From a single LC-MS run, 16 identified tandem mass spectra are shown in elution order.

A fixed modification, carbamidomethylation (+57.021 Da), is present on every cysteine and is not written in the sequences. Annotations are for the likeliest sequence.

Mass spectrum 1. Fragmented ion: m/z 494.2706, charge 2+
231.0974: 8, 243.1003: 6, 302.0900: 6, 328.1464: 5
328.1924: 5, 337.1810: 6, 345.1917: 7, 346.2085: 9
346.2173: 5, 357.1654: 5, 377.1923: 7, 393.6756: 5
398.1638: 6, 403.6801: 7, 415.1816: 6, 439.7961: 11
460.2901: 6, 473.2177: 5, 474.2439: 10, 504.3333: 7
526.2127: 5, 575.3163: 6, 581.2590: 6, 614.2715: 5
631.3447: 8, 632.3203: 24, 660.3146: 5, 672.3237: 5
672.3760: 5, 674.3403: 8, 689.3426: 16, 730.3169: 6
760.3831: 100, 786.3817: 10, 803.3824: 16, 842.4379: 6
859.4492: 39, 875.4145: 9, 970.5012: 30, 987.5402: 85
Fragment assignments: {"760.3831": "y7", "987.5402": "prec", "859.4492": "y8", "689.3426": "y6", "346.2085": "y3", "377.1923": "b7-17(2+)", "415.1816": "int. ADDI", "842.4379": "y8-17", "672.3237": "y6-17"}
Peptide matches: {"KVADDIQAK": "probable"}
Share of listed intensity explained: 52%; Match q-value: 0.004; Neutral mass: 986.527 Da; Stretches of unproven order: D4-I6, Q7-K9

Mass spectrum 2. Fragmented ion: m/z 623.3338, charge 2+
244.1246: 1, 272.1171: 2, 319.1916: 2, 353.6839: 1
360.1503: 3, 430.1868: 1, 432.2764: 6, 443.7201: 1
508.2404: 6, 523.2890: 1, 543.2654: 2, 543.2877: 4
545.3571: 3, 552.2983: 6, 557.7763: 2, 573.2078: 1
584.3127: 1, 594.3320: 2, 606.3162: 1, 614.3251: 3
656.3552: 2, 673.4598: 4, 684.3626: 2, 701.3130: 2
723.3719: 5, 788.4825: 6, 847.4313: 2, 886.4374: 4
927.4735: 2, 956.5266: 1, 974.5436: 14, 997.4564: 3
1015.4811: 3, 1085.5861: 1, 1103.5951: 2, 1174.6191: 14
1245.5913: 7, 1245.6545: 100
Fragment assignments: {"1245.6545": "prec", "974.5436": "y9", "1174.6191": "y11", "788.4825": "y7", "552.2983": "y10(2+)", "432.2764": "y4", "543.2877": "y10-18(2+)", "673.4598": "y6", "614.3251": "prec-18(2+)", "545.3571": "y5", "927.4735": "b9", "272.1171": "b3", "319.1916": "y3", "1103.5951": "y10", "701.3130": "b7", "956.5266": "y9-18", "430.1868": "int. GEDK", "573.2078": "b6", "1085.5861": "y10-18", "244.1246": "a3"}
Peptide matches: {"AAEGEDKLLTAK": "secure"}
Share of listed intensity explained: 79%; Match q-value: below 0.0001; Neutral mass: 1244.653 Da; Stretches of unproven order: G4-E5, T10-K12

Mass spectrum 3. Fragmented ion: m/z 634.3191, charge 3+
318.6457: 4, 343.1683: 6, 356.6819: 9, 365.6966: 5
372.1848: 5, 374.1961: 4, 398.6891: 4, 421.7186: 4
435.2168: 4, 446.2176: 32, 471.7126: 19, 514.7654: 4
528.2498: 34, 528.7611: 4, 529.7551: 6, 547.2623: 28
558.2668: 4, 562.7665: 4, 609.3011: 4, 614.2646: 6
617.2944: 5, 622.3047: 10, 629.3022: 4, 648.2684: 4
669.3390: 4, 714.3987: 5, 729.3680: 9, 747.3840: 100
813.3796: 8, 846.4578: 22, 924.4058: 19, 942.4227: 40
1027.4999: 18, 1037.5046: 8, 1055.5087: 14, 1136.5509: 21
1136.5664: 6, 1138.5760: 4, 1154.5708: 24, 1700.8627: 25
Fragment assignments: {"747.3840": "y7", "942.4227": "b9", "528.2498": "b10(2+)", "446.2176": "y4", "547.2623": "y5", "1700.8627": "y16", "1154.5708": "b11", "846.4578": "y8", "471.7126": "b9(2+)", "924.4058": "b9-18", "1055.5087": "b10", "729.3680": "y7-18", "1037.5046": "b10-18", "813.3796": "b8", "343.1683": "int. RGE", "1136.5664": "b11-18", "669.3390": "b13-17(2+)", "629.3022": "y12-17(2+)", "398.6891": "b8-17(2+)", "374.1961": "y7(2+)", "609.3011": "b6-18"}
Peptide matches: {"EANGVRGEEIVISTPDSK": "probable"}
Share of listed intensity explained: 77%; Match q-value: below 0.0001; Neutral mass: 1899.935 Da; Stretches of unproven order: E1-A2, N3-E8, I12-S13, P15-K18

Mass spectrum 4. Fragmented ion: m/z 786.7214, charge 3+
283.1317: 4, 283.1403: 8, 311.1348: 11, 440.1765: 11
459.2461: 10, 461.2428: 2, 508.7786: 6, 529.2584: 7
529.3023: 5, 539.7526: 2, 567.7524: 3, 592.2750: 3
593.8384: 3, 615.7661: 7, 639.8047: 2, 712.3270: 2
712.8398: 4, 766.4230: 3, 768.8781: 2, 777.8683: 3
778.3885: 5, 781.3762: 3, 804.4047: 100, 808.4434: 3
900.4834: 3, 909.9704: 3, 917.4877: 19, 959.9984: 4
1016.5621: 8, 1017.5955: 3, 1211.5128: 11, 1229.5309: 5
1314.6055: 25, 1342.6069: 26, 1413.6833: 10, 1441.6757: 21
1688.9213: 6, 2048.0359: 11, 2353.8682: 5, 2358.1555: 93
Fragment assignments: {"804.4047": "y7", "2358.1555": "prec", "1342.6069": "b12", "1314.6055": "a12", "1441.6757": "b13", "917.4877": "y8", "440.1765": "b3", "2048.0359": "y19", "1211.5128": "b11-18", "311.1348": "b2", "459.2461": "y8(2+)", "1413.6833": "a13", "1016.5621": "y9", "283.1403": "a2", "529.2584": "int. PESSK", "508.7786": "y9(2+)", "1688.9213": "y16", "1229.5309": "b11", "712.8398": "b13-17(2+)", "959.9984": "y18(2+)", "900.4834": "y8-17", "593.8384": "y11(2+)", "777.8683": "b14(2+)", "712.3270": "b13-18(2+)", "768.8781": "b14-18(2+)"}
Peptide matches: {"YFETEDKTASGIVLPESSKEK": "probable"}
Share of listed intensity explained: 89%; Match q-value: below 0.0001; Neutral mass: 2357.142 Da; Stretches of unproven order: Y1-F2, T4-E5, D6-S10, P15-K21

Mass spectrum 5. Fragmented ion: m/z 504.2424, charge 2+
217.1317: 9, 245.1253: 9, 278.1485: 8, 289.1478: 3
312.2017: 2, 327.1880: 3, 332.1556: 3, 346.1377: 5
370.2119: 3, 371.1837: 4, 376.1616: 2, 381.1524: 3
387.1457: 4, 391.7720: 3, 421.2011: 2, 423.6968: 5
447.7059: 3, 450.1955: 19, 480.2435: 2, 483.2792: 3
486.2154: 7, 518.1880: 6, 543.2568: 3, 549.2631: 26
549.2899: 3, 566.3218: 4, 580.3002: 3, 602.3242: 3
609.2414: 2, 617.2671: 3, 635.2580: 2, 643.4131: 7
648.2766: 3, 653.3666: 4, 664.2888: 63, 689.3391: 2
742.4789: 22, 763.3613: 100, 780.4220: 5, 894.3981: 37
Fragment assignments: {"763.3613": "y7", "664.2888": "y6", "894.3981": "y8", "549.2631": "y5", "450.1955": "y4", "245.1253": "b2", "217.1317": "a2", "278.1485": "y2", "346.1377": "int. MVD", "387.1457": "int. DVGD", "447.7059": "y8(2+)"}
Peptide matches: {"IMVDVGDMK": "secure"}
Share of listed intensity explained: 71%; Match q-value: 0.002; Neutral mass: 1006.470 Da; Stretches of unproven order: G6-D7, M8-K9

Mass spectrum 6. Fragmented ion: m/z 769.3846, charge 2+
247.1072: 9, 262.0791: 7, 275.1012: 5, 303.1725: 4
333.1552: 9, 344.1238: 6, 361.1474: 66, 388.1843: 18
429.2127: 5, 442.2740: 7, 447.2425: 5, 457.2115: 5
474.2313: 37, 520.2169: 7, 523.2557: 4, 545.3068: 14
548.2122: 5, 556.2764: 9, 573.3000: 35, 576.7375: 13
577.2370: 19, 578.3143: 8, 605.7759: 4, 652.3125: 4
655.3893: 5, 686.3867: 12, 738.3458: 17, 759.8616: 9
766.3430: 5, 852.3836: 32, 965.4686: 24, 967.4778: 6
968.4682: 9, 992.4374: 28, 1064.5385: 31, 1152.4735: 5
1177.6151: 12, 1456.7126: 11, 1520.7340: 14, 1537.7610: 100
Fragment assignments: {"1537.7610": "prec", "361.1474": "b3", "474.2313": "b4", "573.3000": "b5", "852.3836": "y8", "1064.5385": "y10", "965.4686": "y9", "738.3458": "y7", "545.3068": "a5", "1177.6151": "y11", "686.3867": "b6", "333.1552": "a3", "556.2764": "b5-17", "578.3143": "y6", "262.0791": "b2", "344.1238": "b3-17", "457.2115": "b4-17"}
Peptide matches: {"M[Oxidation]NVLVINCGSSSLK": "probable"}
Share of listed intensity explained: 68%; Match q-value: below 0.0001; Neutral mass: 1536.755 Da; Stretches of unproven order: M1-N2, G9-K14

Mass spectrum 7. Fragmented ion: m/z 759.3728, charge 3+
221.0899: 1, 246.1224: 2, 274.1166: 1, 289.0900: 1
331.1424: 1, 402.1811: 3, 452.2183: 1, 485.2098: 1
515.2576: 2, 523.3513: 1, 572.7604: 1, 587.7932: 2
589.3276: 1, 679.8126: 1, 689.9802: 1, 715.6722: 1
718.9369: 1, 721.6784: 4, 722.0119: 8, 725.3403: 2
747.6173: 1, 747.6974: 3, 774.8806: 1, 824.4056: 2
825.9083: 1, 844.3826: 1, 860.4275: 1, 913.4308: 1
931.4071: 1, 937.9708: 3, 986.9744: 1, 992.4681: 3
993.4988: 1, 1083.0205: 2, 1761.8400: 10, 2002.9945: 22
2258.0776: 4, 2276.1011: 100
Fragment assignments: {"2276.1011": "prec", "2002.9945": "y19", "1761.8400": "y16", "722.0119": "y20(3+) 13C", "721.6784": "y20(3+)", "402.1811": "b4", "937.9708": "y17(2+)", "246.1224": "a2", "515.2576": "b5", "824.4056": "y15(2+)", "274.1166": "b2", "844.3826": "b15(2+)", "331.1424": "b3", "993.4988": "y19-17(2+)", "589.3276": "y6"}
Peptide matches: {"LCGAINTVVNMRDENGQVTGK": "probable"}
Share of listed intensity explained: 82%; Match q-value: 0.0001; Neutral mass: 2275.097 Da; Stretches of unproven order: T7-N15, G16-K21

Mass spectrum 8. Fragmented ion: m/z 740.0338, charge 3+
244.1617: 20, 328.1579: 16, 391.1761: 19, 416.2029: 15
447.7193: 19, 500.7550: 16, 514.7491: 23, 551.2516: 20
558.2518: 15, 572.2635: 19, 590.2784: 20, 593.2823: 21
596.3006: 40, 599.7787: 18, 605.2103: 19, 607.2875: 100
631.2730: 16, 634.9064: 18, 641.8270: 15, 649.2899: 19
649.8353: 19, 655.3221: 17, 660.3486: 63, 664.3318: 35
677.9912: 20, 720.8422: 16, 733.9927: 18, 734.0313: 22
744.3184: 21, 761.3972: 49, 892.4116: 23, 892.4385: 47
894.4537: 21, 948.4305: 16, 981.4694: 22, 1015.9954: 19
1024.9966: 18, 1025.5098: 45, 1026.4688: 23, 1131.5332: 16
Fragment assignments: {"607.2875": "b13(2+)", "660.3486": "y6", "761.3972": "y7", "892.4385": "y8", "514.7491": "b11(2+)", "734.0313": "prec-18(3+)", "244.1617": "y2", "655.3221": "b14-17(2+)", "720.8422": "b15-17(2+)"}
Peptide matches: {"GLSADGNDKAVNAIMTTDTVPK": "probable"}
Share of listed intensity explained: 36%; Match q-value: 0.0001; Neutral mass: 2217.080 Da; Stretches of unproven order: G1-V11, N12-A13, T17-V20, P21-K22

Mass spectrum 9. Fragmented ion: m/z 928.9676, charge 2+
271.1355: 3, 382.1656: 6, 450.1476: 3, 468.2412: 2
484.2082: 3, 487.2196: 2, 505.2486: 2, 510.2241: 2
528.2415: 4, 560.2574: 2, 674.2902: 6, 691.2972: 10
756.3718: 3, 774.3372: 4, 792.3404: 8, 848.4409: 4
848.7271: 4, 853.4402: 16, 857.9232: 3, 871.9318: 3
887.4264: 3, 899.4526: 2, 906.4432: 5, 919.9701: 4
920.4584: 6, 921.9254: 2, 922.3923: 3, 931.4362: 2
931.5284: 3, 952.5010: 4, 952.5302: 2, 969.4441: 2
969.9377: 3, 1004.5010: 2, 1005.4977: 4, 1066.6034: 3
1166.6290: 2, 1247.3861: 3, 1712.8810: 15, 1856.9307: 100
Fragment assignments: {"1856.9307": "prec", "853.4402": "y8", "1712.8810": "y16", "691.2972": "b7", "792.3404": "b8", "674.2902": "b7-17", "382.1656": "b5-18", "920.4584": "prec-17(2+)", "848.4409": "y16-17(2+)", "774.3372": "b8-18", "528.2415": "b6", "952.5010": "y9", "919.9701": "prec-18(2+)", "887.4264": "b9-18", "1166.6290": "y11", "510.2241": "b6-18", "468.2412": "y4", "1004.5010": "b10"}
Peptide matches: {"SGPGTQYTIVGTLNYGTK": "probable"}
Share of listed intensity explained: 76%; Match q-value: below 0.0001; Neutral mass: 1855.921 Da; Stretches of unproven order: S1-G2, P3-Q6, G11-N14, Y15-K18

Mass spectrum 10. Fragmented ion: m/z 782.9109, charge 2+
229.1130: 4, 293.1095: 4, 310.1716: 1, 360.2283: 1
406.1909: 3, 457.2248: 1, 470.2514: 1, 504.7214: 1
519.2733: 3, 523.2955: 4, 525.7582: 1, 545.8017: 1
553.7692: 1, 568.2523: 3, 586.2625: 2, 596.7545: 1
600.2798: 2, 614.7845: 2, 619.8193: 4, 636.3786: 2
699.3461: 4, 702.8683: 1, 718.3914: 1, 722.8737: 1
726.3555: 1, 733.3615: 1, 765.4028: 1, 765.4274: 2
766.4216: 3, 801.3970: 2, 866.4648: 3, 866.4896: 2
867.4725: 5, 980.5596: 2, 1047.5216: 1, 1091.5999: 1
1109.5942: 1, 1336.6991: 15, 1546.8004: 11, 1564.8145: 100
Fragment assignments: {"1564.8145": "prec", "1336.6991": "y11", "523.2955": "y4", "229.1130": "b2", "699.3461": "b6", "406.1909": "int. ELY", "866.4648": "y7", "568.2523": "b5-18", "765.4274": "y6", "586.2625": "b5", "636.3786": "y5", "360.2283": "y3", "457.2248": "b4", "718.3914": "y12(2+)", "310.1716": "b3-18", "545.8017": "y9-18(2+)"}
Peptide matches: {"EVVEELTELYGKR": "secure"}
Share of listed intensity explained: 73%; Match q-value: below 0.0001; Neutral mass: 1563.807 Da; Stretches of unproven order: V3-E4, G11-R13

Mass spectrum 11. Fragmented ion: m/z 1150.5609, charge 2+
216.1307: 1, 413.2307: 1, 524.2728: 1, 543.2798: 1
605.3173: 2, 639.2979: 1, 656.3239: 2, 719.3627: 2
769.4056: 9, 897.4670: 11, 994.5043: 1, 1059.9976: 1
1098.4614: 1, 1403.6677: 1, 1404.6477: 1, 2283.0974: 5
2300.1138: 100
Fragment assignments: {"2300.1138": "prec", "897.4670": "b8", "769.4056": "b7", "656.3239": "b6", "605.3173": "y5", "719.3627": "y6", "216.1307": "y2-18", "994.5043": "b9", "1403.6677": "y12", "524.2728": "b5-18", "639.2979": "b6-17"}
Peptide matches: {"IAEVENIQPTEEEVNEEISK": "probable"}
Share of listed intensity explained: 92%; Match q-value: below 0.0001; Neutral mass: 2299.107 Da; Stretches of unproven order: I1-N6, T10-V14, E16-K20

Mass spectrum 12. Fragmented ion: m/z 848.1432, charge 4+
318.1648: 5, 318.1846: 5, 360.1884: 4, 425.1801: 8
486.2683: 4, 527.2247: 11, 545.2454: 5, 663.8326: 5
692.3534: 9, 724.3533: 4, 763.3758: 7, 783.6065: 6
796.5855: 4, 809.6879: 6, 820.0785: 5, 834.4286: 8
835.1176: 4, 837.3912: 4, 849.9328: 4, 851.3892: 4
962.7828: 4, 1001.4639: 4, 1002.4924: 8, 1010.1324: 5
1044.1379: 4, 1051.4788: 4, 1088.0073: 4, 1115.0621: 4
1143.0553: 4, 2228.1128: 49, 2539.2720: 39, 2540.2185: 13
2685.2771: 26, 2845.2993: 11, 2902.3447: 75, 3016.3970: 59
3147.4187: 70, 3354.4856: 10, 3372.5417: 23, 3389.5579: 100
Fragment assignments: {"3389.5579": "prec", "2902.3447": "b27", "3147.4187": "y29", "3016.3970": "y28", "2228.1128": "y21", "2685.2771": "y25", "2845.2993": "y26", "527.2247": "b5-18", "692.3534": "y6", "834.4286": "y8", "763.3758": "y7", "663.8326": "y13(2+)", "318.1648": "y5(2+)", "545.2454": "b5"}
Peptide matches: {"ELMNGCDNLDPKFSEEAIGHNALAAGFQGQR": "probable"}
Share of listed intensity explained: 70%; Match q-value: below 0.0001; Neutral mass: 3388.544 Da; Stretches of unproven order: E1-L2, N4-G5, D7-D10, P11-I18, G19-L23, Q28-R31

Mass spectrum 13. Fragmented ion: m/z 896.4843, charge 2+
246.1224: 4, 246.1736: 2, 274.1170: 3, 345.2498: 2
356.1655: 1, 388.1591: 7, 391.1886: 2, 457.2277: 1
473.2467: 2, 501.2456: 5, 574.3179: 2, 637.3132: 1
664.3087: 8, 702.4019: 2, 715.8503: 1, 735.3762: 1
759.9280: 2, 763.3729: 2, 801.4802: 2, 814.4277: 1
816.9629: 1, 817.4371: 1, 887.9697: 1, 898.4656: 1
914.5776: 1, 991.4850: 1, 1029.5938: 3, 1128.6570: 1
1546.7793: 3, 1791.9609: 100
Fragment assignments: {"1791.9609": "prec", "664.3087": "b5", "388.1591": "b3", "501.2456": "b4", "246.1224": "a2", "1029.5938": "y9", "274.1170": "b2", "1546.7793": "b13", "345.2498": "y3", "763.3729": "b6", "702.4019": "y6", "759.9280": "y13(2+)", "574.3179": "y5", "801.4802": "y7", "991.4850": "b8", "1128.6570": "y10", "715.8503": "b12-17(2+)", "887.9697": "prec-17(2+)", "914.5776": "y8", "814.4277": "b14-18(2+)"}
Peptide matches: {"CINLYVDLVKNDVVK": "secure"}
Share of listed intensity explained: 92%; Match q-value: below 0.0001; Neutral mass: 1790.954 Da; Stretches of unproven order: C1-I2, N11-D12, V14-K15

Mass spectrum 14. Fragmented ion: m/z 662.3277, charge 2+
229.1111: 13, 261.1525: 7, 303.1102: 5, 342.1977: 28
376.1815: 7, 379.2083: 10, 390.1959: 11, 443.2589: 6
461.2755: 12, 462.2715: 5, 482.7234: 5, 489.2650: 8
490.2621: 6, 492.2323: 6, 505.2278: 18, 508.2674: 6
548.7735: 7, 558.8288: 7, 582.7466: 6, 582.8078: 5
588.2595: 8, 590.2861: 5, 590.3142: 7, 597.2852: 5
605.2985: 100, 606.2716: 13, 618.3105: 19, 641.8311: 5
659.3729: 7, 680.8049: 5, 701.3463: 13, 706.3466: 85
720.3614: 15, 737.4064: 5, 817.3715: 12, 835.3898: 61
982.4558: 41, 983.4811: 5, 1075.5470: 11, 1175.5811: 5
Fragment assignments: {"605.2985": "y5", "706.3466": "y6", "835.3898": "y7", "982.4558": "y8", "342.1977": "b3", "618.3105": "b5", "505.2278": "int. DIFE", "701.3463": "b6-18", "817.3715": "y7-18", "461.2755": "a4", "379.2083": "y3", "489.2650": "b4", "590.3142": "a5", "376.1815": "int. DIF", "482.7234": "y8-18(2+)"}
Peptide matches: {"IDIFETPEFGR": "secure"}
Share of listed intensity explained: 70%; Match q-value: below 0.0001; Neutral mass: 1322.641 Da; Stretches of unproven order: I1-I3, P7-E8, F9-R11

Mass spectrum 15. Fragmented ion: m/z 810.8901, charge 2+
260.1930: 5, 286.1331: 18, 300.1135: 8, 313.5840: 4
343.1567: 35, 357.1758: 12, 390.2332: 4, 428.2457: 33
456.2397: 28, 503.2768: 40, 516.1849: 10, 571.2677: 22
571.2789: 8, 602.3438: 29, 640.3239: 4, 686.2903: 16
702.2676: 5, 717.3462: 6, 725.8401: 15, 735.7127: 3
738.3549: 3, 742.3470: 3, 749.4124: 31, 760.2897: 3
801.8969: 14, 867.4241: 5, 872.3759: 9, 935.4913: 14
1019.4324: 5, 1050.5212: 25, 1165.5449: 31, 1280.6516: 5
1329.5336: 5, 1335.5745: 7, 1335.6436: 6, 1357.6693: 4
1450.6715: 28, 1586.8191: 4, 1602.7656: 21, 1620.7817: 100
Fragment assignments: {"1620.7817": "prec", "503.2768": "y4", "343.1567": "b4", "428.2457": "a5", "1165.5449": "y9", "749.4124": "y6", "602.3438": "y5", "1450.6715": "y12", "456.2397": "b5", "1050.5212": "y8", "571.2677": "b6", "286.1331": "b3", "686.2903": "b7", "725.8401": "y12(2+)", "801.8969": "prec-18(2+)", "935.4913": "y7", "357.1758": "int. NEL", "872.3759": "b8", "1335.6436": "y11", "1019.4324": "b9", "260.1930": "y2"}
Peptide matches: {"AVDGIDDWFVNELK": "secure"}
Share of listed intensity explained: 82%; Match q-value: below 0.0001; Neutral mass: 1619.766 Da; Stretches of unproven order: A1-V2, N11-E12, L13-K14

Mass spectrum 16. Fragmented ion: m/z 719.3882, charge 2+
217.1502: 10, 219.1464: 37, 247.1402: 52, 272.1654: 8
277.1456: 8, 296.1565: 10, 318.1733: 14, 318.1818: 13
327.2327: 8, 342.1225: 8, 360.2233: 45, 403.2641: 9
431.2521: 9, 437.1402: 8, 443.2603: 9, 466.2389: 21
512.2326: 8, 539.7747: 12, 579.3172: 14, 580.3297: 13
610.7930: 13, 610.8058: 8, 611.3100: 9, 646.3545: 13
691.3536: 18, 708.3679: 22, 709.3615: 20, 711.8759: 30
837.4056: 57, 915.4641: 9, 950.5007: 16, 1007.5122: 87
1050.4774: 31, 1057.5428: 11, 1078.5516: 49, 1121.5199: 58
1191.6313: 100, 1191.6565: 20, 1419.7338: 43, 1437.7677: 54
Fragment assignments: {"1191.6313": "y11", "1007.5122": "y9", "837.4056": "y7", "1437.7677": "prec", "247.1402": "b2", "1078.5516": "y10", "360.2233": "b3", "219.1464": "a2", "708.3679": "y6", "466.2389": "y4", "691.3536": "y6-17", "950.5007": "y8", "579.3172": "y5", "318.1818": "int. LGF", "539.7747": "y10(2+)"}
Peptide matches: {"FVLAGLEELGFSR": "secure"}
Share of listed intensity explained: 61%; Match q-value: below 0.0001; Neutral mass: 1436.762 Da; Stretches of unproven order: F1-V2, G10-R13

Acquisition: Digest: trypsin.